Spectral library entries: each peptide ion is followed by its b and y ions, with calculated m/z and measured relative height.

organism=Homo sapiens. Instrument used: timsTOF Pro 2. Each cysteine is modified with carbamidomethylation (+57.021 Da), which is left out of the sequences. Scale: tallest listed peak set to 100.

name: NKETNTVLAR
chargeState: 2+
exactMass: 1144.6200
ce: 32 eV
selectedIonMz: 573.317
Mz: [372.188, 458.309, 473.235, 559.356, 673.399, 774.447, 903.489]
rel: [42, 14, 51, 59, 33, 100, 96]
ann: ["b3", "y4", "b4", "y5", "y6", "y7", "y8"]

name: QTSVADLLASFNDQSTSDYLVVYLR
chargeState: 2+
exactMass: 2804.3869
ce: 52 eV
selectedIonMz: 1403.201
Mz: [288.203, 451.266, 487.251, 550.335, 649.403, 762.487, 828.446, 925.551, 986.515, 1133.584, 1362.654, 1558.775, 1678.792]
rel: [100, 44, 100, 44, 94, 39, 43, 22, 48, 19, 44, 37, 78]
ann: ["y2", "y3", "b5", "y4", "y5", "y6", "b8", "y7", "b10", "b11", "b13", "y13", "b16"]

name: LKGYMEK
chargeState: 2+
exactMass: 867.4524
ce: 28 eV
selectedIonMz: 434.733
Mz: [276.155, 407.196, 462.271, 570.259, 627.281, 755.376]
rel: [100, 90, 47, 46, 51, 44]
ann: ["y2", "y3", "b4", "y4", "y5", "y6"]

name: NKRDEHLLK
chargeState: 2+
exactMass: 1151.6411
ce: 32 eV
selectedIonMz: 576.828
Mz: [260.197, 399.246, 510.340, 514.273, 643.316, 754.409, 780.375, 893.459, 1006.543]
rel: [30, 100, 61, 31, 29, 24, 63, 67, 38]
ann: ["y2", "b3", "y4", "b4", "b5", "y6", "b6", "b7", "b8"]

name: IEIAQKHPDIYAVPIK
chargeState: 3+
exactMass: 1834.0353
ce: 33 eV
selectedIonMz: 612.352
Mz: [243.134, 260.197, 357.250, 456.318, 516.777, 527.355, 555.314, 573.319, 640.872, 654.851, 690.370, 690.419, 740.420, 796.962, 803.503, 861.483, 918.529, 1015.582, 1032.547, 1152.641, 1478.800]
rel: [54, 54, 80, 14, 100, 36, 31, 83, 34, 29, 54, 40, 16, 55, 48, 15, 29, 59, 29, 30, 67]
ann: ["b2", "y2", "y3", "y4", "b9²⁺", "y5", "b5", "b10²⁺", "y11²⁺", "b11²⁺", "b12²⁺", "y6", "y13²⁺", "y14²⁺", "y7", "y15²⁺", "y8", "y9", "b9", "y10", "b13"]

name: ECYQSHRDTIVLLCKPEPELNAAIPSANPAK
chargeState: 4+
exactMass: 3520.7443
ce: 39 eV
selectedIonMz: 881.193
Mz: [218.150, 290.081, 315.203, 342.687, 399.229, 481.201, 538.714, 581.202, 587.315, 589.238, 645.780, 684.367, 695.314, 751.856, 797.452, 808.398, 809.925, 868.489, 873.973, 939.526, 1010.530, 1053.569, 1065.509, 1166.653, 1173.149, 1235.099, 1295.695, 1363.157, 1389.622, 1392.748, 1419.699, 1618.844]
rel: [45, 60, 17, 46, 25, 47, 31, 35, 18, 15, 32, 100, 20, 28, 67, 24, 18, 14, 7, 23, 17, 64, 46, 35, 7, 24, 28, 59, 7, 20, 45, 32]
ann: ["y2", "b2", "y3", "y7²⁺", "y8²⁺", "b7²⁺", "b8²⁺", "b4", "y6", "b9²⁺", "b10²⁺", "y7", "b11²⁺", "b12²⁺", "y8", "b13²⁺", "y16²⁺", "y9", "y17²⁺", "y10", "y19²⁺", "y11", "b17²⁺", "y12", "y22²⁺", "b20²⁺", "y13", "b23²⁺", "b11", "y14", "b24²⁺", "y16"]